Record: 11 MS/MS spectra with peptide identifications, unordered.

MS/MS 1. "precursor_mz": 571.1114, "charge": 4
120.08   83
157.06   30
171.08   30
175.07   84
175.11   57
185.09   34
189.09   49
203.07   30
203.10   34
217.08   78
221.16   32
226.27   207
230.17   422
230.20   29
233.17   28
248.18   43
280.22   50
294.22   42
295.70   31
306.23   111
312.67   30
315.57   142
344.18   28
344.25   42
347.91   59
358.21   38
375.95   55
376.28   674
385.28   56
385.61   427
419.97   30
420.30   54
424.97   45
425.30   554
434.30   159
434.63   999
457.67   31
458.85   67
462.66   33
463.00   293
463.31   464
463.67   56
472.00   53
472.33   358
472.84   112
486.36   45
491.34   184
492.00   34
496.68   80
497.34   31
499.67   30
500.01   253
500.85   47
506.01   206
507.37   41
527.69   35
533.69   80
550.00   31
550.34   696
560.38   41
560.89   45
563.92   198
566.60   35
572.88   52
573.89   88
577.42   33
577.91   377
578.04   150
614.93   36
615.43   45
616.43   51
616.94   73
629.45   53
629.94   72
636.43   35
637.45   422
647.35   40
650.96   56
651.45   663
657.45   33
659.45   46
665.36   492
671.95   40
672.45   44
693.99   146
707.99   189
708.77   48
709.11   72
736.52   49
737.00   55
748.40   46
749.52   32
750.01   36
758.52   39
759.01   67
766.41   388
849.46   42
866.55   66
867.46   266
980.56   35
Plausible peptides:
* (tmt)-K(tmt)K(tmt)PLFITTDSSK(tmt) | very strong
Chemical formula: C94[13C]16H185N19[15N]4O27; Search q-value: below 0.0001
Annotation:
120.08 immonium F
157.06 int SS-18
175.07 int SS
175.11 int TT-28
185.09 int TT-18
189.09 int TD-28
203.07 int DS
203.10 int TT
217.08 int TD
230.17 cleaved tag
294.22 b1(2+)
315.57 b2(3+)
347.91 b3(3+)
358.21 int PLF
376.28 y1
385.61 b4(3+)
434.63 b5(3+)
463.31 y2
472.33 b6(3+)
472.84 b2(2+)
506.01 b7(3+)
550.34 y3
566.60 precursor-18(4+)
577.91 b4(2+)
578.04 b9(3+)
647.35 y4-18
651.45 b5(2+)
665.36 y4
707.99 b6(2+)
748.40 y5-18
750.01 b7-17(2+)
758.52 b7(2+)
766.41 y5
849.46 y6-18
866.55 b9(2+)
867.46 y6
980.56 y7

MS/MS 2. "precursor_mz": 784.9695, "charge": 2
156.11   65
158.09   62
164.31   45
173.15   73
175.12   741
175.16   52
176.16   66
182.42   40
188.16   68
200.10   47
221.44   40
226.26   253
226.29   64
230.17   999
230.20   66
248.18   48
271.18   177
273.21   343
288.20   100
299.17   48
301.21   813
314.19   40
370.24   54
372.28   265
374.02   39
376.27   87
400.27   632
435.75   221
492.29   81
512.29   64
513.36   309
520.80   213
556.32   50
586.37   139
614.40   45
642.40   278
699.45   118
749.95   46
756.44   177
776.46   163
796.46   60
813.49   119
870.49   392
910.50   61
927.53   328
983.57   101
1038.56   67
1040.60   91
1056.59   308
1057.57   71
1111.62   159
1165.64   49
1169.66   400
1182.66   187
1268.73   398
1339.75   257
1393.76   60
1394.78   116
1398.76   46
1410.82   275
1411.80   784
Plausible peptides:
* (tmt)-AVLENNLGAAVLR | very strong
Chemical formula: C66[13C]4H122N19[15N]O20; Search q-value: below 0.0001
Annotation:
158.09 y1-17
175.12 y1
200.10 int GAA
230.17 cleaved tag
271.18 y2-17
273.21 a1
288.20 y2
299.17 int GAAV
301.21 b1
370.24 y3-17
372.28 a2
400.27 b2
513.36 b3
586.37 y6
614.40 a4
642.40 b4
699.45 y7
756.44 b5
776.46 precursor-17(2+)
813.49 y8
870.49 b6
910.50 y9-17
927.53 y9
983.57 b7
1038.56 y10-18
1040.60 b8
1111.62 b9
1165.64 b10-17
1169.66 y11
1182.66 b10
1268.73 y12

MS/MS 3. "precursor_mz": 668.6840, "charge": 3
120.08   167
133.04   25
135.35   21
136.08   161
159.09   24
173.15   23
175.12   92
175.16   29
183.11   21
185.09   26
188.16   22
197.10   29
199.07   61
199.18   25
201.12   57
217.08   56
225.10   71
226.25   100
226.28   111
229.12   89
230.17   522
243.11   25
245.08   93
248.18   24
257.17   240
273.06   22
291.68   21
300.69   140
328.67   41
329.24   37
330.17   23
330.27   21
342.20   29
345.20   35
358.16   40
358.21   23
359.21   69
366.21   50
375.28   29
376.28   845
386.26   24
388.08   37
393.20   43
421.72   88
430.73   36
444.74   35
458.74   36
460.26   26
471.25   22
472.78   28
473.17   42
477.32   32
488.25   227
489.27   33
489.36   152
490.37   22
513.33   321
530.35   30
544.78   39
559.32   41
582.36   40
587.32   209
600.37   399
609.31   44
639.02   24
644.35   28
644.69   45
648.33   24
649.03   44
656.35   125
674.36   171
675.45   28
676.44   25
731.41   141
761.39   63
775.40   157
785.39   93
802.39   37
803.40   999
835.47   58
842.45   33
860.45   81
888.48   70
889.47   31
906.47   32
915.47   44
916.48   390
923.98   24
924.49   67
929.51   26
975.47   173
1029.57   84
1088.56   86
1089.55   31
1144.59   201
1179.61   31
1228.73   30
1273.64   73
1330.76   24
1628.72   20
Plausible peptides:
* (tmt)-EEVSEILDEMSHK(tmt) | very strong
Chemical formula: C80[13C]8H144N18[15N]2O30S; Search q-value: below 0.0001
Annotation:
197.10 int SH-28
199.07 int SE-18
201.12 int EV-28
217.08 int SE
225.10 int SH
229.12 int EV
230.17 cleaved tag
245.08 int DE
257.17 y2(2+)
291.68 y3-18(2+)
300.69 y3(2+)
330.17 int SEI
342.20 int ILD
358.16 int LDE
359.21 b1
366.21 y4(2+)
376.28 y1
421.72 y5-18(2+)
430.73 y5(2+)
460.26 a2
488.25 b2
513.33 y2
544.78 y7(2+)
559.32 a3
582.36 y3-18
587.32 b3
600.37 y3
656.35 b4-18
674.36 b4
731.41 y4
775.40 a5
785.39 b5-18
803.40 b5
842.45 y5-18
860.45 y5
888.48 a6
916.48 b6
975.47 y6
1029.57 b7
1088.56 y7
1144.59 b8
1273.64 b9

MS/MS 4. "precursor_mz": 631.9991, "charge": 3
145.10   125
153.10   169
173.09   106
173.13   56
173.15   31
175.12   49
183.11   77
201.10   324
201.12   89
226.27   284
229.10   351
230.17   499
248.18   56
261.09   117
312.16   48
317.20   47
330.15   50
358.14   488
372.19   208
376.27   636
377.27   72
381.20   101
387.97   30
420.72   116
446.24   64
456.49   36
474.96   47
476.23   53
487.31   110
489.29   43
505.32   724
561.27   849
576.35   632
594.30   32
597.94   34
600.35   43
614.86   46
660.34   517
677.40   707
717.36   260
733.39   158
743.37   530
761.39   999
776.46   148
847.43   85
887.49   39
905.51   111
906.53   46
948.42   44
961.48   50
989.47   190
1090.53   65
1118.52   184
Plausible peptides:
* (tmt)-SEDVTPMEVTAEK(tmt) | very strong
Chemical formula: C75[13C]8H138N16[15N]2O29S; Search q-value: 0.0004
Annotation:
145.10 int TA-28
173.09 int TA
173.13 int VT-28
183.11 int VT-18
201.10 int PM-28
201.12 int VT
229.10 int PM
230.17 cleaved tag
261.09 int ME
317.20 b1
330.15 int TPM
358.14 int PME
376.27 y1
446.24 b2
487.31 y2-18
505.32 y2
561.27 b3
576.35 y3
660.34 b4
677.40 y4
733.39 a5
743.37 b5-18
761.39 b5
776.46 y5
887.49 y6-18
905.51 y6
961.48 a7
989.47 b7
1090.53 a8
1118.52 b8

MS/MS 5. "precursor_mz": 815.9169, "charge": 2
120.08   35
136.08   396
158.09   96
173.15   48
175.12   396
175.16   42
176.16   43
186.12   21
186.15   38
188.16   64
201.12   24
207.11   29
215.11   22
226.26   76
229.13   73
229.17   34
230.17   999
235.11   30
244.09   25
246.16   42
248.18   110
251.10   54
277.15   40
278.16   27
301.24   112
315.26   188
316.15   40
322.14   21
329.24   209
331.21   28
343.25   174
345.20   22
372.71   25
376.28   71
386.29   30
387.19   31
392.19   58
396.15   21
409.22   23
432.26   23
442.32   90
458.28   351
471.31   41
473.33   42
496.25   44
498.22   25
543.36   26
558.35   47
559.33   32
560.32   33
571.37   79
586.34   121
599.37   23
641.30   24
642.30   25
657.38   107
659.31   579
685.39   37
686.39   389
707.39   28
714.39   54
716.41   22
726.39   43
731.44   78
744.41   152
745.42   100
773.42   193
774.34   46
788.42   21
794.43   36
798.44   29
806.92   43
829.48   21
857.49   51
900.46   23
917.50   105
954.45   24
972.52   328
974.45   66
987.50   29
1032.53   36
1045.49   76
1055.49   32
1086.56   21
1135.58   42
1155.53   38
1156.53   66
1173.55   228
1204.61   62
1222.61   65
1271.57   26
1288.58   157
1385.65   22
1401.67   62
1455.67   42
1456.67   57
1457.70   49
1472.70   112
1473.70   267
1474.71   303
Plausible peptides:
* (tmt)-IDQASLDYSYAR | very strong
Chemical formula: C69[13C]4H112N17[15N]O24; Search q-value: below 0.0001
Annotation:
136.08 immonium Y
158.09 y1-17
175.12 y1
201.12 int SL
207.11 int YA-28
229.13 y2-17
230.17 cleaved tag
235.11 int YA
244.09 int DQ
246.16 y2
251.10 int YS
315.26 a1
316.15 int SLD
322.14 int SYA
343.25 b1
387.19 int ASLD
392.19 y3-17
409.22 y3
458.28 b2
496.25 y4
558.35 a3
586.34 b3
641.30 y5-18
657.38 b4
659.31 y5
716.41 a5
726.39 b5-18
744.41 b5
774.34 y6
806.92 precursor-18(2+)
857.49 b6
972.52 b7
974.45 y8
1045.49 y9
1135.58 b8
1155.53 y10-18
1156.53 y10-17
1173.55 y10
1204.61 b9-18
1222.61 b9
1288.58 y11

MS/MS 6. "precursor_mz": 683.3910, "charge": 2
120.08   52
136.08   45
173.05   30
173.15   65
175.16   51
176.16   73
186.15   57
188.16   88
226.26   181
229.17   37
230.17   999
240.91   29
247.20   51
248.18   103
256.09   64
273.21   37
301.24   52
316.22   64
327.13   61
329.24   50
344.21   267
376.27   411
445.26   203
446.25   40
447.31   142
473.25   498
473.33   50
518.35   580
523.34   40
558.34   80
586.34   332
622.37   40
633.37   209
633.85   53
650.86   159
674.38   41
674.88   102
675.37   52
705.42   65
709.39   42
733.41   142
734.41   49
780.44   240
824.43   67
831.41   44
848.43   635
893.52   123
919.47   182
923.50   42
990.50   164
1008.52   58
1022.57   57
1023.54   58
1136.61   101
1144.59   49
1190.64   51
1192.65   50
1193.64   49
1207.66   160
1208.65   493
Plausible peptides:
* (tmt)-NELFDAAK(tmt) | very strong
Chemical formula: C56[13C]8H102N12[15N]2O18; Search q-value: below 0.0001
Annotation:
120.08 immonium F
230.17 cleaved tag
316.22 a1
344.21 b1
376.27 y1
445.26 a2
447.31 y2
473.25 b2
518.35 y3
558.34 a3
586.34 b3
633.37 y4
674.38 precursor-18(2+)
674.88 precursor-17(2+)
733.41 b4
780.44 y5
831.41 b5-17
848.43 b5
893.52 y6
919.47 b6
990.50 b7
1022.57 y7

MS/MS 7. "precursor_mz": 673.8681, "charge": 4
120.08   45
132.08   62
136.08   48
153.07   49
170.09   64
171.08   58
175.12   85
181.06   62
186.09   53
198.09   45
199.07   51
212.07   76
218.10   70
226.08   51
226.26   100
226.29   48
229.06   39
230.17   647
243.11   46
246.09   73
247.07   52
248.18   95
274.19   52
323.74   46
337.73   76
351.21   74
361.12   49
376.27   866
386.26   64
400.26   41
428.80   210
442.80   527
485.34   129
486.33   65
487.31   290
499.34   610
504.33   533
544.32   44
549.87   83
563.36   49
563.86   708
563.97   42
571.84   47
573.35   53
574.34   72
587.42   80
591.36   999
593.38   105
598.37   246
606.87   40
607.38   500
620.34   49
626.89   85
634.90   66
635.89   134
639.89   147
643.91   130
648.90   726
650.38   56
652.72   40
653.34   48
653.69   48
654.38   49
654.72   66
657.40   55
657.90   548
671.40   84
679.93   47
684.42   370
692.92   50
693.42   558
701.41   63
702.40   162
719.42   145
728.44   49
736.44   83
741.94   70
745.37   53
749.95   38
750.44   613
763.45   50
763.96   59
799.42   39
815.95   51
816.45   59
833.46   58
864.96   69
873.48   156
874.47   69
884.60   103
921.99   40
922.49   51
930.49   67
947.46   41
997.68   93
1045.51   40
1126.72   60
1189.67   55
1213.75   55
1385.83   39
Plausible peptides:
* (tmt)-K(tmt)SPLIESTANMDNNQSQK(tmt) | very strong
Chemical formula: C105[13C]12H197N28[15N]3O38S; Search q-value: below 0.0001
Annotation:
186.09 int AN
218.10 int NM-28
230.17 cleaved tag
243.11 int NQ
246.09 int NM
247.07 int MD
337.73 b2(2+)
351.21 y4-18(2+)
361.12 int NMD
376.27 y1
386.26 b3(2+)
442.80 b4(2+)
487.31 y2-17
499.34 b5(2+)
504.33 y2
563.86 b6(2+)
573.35 y3-18
574.34 y3-17
587.42 b1
591.36 y3
598.37 b7-18(2+)
607.38 b7(2+)
648.90 b8-18(2+)
657.90 b8(2+)
684.42 b9-18(2+)
693.42 b9(2+)
701.41 y4-18
702.40 y4-17
719.42 y4
750.44 b10(2+)
833.46 y5
864.96 b12-17(2+)
873.48 b12(2+)
884.60 b4
921.99 b13-17(2+)
922.49 b13-17(2+) M+1
930.49 b13(2+)
997.68 b5
1045.51 y7-17
1126.72 b6
1213.75 b7
1385.83 b9

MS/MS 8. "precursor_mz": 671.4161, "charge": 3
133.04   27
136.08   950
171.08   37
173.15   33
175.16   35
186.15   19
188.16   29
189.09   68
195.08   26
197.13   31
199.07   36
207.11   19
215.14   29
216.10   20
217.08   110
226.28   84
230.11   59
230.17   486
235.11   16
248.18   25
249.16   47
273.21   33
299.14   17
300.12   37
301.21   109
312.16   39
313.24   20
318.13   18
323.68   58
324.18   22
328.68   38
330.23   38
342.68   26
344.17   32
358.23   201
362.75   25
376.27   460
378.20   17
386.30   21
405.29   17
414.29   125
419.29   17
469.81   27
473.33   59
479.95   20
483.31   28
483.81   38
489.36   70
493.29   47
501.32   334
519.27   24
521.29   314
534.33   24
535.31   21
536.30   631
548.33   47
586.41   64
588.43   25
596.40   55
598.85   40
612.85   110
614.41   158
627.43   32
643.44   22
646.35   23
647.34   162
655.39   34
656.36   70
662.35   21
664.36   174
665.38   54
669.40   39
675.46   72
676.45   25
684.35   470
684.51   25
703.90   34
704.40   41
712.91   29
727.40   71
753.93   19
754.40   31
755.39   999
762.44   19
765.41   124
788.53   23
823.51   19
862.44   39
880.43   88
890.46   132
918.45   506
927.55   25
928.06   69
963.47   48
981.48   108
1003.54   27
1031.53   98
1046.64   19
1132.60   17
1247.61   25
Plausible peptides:
* (tmt)-HK(tmt)LEEELSVLK(tmt) | strong
Chemical formula: C83[13C]12H161N18[15N]3O25; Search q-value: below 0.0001
Annotation:
230.17 cleaved tag
362.75 b2(2+)
376.27 y1
419.29 b3(2+)
483.81 b4(2+)
489.36 y2
548.33 b5(2+)
588.43 y3
612.85 b6(2+)
669.40 b7(2+)
675.46 y4
703.90 b8-18(2+)
704.40 b8-17(2+)
712.91 b8(2+)
753.93 b9-17(2+)
762.44 b9(2+)
788.53 y5
823.51 y10(2+)
1046.64 y7

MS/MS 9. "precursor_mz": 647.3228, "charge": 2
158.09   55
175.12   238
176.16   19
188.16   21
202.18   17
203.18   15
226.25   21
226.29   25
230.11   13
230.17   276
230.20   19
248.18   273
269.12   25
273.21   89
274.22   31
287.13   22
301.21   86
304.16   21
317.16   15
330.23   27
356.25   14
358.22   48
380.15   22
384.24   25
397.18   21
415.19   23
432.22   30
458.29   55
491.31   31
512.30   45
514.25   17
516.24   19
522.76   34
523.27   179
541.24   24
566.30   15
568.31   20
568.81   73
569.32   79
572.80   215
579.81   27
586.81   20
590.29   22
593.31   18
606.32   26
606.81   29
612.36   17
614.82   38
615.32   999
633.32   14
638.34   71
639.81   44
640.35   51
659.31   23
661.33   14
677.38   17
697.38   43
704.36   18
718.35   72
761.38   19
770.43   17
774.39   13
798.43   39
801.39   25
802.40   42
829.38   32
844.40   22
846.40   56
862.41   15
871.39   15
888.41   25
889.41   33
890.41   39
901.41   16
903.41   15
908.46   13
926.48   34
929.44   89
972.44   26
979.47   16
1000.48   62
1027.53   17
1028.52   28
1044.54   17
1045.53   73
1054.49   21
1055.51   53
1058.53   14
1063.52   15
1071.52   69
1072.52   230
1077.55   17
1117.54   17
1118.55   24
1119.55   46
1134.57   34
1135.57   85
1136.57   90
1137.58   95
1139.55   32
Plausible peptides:
* (tmt)-AM(ox)QGAGTQER | very strong
Chemical formula: C48[13C]4H89N16[15N]O19S; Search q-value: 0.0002
Annotation:
158.09 y1-17
175.12 y1
230.11 int AGT
230.17 cleaved tag
273.21 a1
287.13 y2-17
301.21 b1
304.16 y2
384.24 b2-64
415.19 y3-17
432.22 y3
512.30 b3-64
516.24 y4-17
569.32 b4-64
590.29 y5
615.32 b4-18
633.32 b4
640.35 b5-64
661.33 y6
697.38 b6-64
704.36 b5
718.35 y7
761.38 b6
798.43 b7-64
829.38 y8-17
844.40 b7-18
846.40 y8
862.41 b7
926.48 b8-64
929.44 y9-64
1119.55 b9

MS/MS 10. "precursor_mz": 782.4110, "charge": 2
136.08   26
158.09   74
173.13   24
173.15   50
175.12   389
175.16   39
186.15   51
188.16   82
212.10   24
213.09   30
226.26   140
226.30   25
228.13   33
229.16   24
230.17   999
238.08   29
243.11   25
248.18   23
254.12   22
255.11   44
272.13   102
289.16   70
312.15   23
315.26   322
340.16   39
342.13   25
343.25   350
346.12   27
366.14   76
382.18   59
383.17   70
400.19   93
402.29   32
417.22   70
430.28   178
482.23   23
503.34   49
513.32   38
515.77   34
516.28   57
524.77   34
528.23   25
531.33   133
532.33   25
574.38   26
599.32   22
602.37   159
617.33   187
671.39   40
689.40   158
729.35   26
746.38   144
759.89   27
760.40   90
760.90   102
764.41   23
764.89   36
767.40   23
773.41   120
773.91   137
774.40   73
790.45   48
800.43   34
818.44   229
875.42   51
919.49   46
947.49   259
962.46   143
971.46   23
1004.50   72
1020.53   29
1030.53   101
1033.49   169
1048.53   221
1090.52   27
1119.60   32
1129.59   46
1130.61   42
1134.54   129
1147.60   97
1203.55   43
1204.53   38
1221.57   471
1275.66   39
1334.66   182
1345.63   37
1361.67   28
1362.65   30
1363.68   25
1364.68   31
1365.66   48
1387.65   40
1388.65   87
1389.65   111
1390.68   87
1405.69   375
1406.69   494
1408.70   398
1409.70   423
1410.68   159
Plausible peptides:
* (tmt)-LSTASEETVQNR | very strong
Chemical formula: C61[13C]4H111N18[15N]O25; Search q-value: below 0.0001
Annotation:
158.09 y1-17
175.12 y1
228.13 int VQ
230.17 cleaved tag
243.11 int QN
272.13 y2-17
289.16 y2
315.26 a1
343.25 b1
400.19 y3-17
402.29 a2
417.22 y3
430.28 b2
503.34 a3
513.32 b3-18
516.28 y4
531.33 b3
574.38 a4
599.32 y5-18
602.37 b4
617.33 y5
671.39 b5-18
689.40 b5
729.35 y6-17
746.38 y6
773.41 precursor-18(2+)
773.91 precursor-18(2+) M+1
790.45 a6
800.43 b6-18
818.44 b6
875.42 y7
919.49 a7
947.49 b7
962.46 y8
1020.53 a8
1030.53 b8-18
1033.49 y9
1048.53 b8
1119.60 a9
1129.59 b9-18
1134.54 y10
1147.60 b9
1203.55 y11-18
1204.53 y11-17
1221.57 y11
1275.66 b10

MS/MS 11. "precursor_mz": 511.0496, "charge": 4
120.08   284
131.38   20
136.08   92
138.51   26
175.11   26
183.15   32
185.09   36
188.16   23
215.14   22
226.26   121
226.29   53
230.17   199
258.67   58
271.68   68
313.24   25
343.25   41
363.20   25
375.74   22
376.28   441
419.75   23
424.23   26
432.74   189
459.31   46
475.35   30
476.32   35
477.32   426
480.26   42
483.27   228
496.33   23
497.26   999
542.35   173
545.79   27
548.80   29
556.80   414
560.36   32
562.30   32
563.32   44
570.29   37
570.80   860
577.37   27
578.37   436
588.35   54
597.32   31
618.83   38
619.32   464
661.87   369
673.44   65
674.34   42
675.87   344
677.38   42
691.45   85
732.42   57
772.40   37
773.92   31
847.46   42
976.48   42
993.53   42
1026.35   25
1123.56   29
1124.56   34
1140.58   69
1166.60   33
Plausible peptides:
* (tmt)-YSLRDEFPLLTTK(tmt) | very strong
Chemical formula: C89[13C]8H155N19[15N]2O26; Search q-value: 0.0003
Annotation:
120.08 immonium F
136.08 immonium Y
215.14 int LT
230.17 cleaved tag
376.28 y1
424.23 b5-17(2+)
432.74 b5(2+)
459.31 y2-18
477.32 y2
480.26 b2
497.26 b6(2+)
560.36 y3-18
570.80 b7(2+)
578.37 y3
619.32 b8(2+)
673.44 y4-18
675.87 b9(2+)
691.45 y4
773.92 b11-18(2+)
847.46 b5-17
976.48 b6-17
1123.56 b7-17
1124.56 b7-17 M+1
1140.58 b7

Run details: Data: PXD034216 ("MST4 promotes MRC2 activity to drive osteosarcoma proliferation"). Biological source: Homo sapiens. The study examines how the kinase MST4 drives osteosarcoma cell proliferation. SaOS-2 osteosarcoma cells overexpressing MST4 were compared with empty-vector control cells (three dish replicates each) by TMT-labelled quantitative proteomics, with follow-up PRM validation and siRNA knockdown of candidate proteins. Peptides were produced with trypsin as the protease. Acquisition: HCD on Orbitrap Fusion.